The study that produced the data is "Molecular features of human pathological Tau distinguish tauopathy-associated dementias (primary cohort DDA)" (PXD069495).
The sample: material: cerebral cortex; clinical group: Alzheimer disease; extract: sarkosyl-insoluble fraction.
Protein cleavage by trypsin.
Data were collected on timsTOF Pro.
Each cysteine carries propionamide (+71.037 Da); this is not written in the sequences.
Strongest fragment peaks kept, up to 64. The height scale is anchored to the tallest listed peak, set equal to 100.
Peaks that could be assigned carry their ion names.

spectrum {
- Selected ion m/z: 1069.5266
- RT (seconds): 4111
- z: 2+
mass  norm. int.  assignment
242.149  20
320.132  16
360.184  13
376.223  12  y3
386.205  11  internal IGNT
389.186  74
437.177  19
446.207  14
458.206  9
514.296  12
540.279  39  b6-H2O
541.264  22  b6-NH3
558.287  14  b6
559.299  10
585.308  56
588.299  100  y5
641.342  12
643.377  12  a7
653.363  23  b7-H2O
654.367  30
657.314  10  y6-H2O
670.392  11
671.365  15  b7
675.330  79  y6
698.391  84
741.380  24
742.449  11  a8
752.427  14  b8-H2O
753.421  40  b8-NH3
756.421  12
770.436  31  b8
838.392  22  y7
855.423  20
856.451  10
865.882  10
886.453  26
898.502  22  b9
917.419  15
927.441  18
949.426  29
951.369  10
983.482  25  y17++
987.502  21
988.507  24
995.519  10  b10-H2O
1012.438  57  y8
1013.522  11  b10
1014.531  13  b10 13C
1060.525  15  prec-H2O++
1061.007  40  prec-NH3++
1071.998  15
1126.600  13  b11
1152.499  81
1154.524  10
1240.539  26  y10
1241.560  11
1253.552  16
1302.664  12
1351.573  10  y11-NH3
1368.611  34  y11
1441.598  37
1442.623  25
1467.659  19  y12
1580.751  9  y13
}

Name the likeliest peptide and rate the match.
TAIGNTLVQDICYSPDTQK
Confidence: 0.99
Likely interfering peptide: LQM[Oxidation]PVLGMTPADDFCQGTK [z=2] - b2 = 242.149, b3 = 389.186, b5 = 585.308, b6 = 698.391, b8 = 886.453, b9 = 987.502, y10 = 1152.499, y11 = 1253.552, y13 = 1441.598